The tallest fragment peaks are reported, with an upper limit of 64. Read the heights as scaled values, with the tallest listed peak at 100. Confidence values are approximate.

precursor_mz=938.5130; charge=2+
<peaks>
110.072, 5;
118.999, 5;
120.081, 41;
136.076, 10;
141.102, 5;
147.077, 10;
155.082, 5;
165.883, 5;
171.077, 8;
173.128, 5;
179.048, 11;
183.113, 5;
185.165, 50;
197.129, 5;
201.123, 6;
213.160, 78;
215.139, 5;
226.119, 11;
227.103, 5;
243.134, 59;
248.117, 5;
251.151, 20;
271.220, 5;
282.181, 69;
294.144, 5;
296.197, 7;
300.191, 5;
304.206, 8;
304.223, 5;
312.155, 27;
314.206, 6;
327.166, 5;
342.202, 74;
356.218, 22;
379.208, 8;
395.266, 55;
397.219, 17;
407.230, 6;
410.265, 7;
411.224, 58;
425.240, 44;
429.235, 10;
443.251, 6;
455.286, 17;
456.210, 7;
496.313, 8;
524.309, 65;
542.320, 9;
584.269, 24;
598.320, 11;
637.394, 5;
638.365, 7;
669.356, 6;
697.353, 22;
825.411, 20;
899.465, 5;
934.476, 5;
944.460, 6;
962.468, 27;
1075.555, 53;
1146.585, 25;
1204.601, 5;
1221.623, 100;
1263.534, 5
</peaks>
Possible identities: {"VLELSIPASAEQIQHLAG": "fairly high, 90%"}
Theoretical neutral mass: 1875.0102 Da; Error: +0.7 ppm; Bond coverage: 8 of 17; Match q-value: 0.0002; Protein: Laminin subunit beta-2 (LAMB2, P55268); Location: 1540-1557; Protein's organism: Homo sapiens
Explained peaks:
y_2+ 147.077
y_4+ 397.219
y_6+ 638.365
y_12+ 1221.623
b_2+ 213.160
b_3+ 342.202
b_4+ 455.286
b_5+ 542.320
y_4-H2O+ 379.208
y_12-NH3+ 1204.601
b_5-H2O+ 524.309
b_6-H2O+ 637.394
a_2+ 185.165
a_3+ 314.206
int. IPA 282.181
int. PASA 327.166
int. LEL 356.218
int. LELS 443.251
int. PASAE 456.210
int. PASAEQ 584.269
immonium H 110.072

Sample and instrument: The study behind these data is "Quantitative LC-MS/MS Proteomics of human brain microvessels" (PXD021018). The origin of the sample is Homo sapiens. Label-free quantitative proteomics of microvessels isolated from human brain samples to measure drug-metabolizing enzymes, transporters and other proteins for use in physiologically based pharmacokinetic models. The samples are individual donor brains. Recorded for this sample: material: brain microvessels; extract: tryptic peptides (FASP). Protein cleavage by trypsin. Instrument: Q Exactive HF; fragmentation: HCD.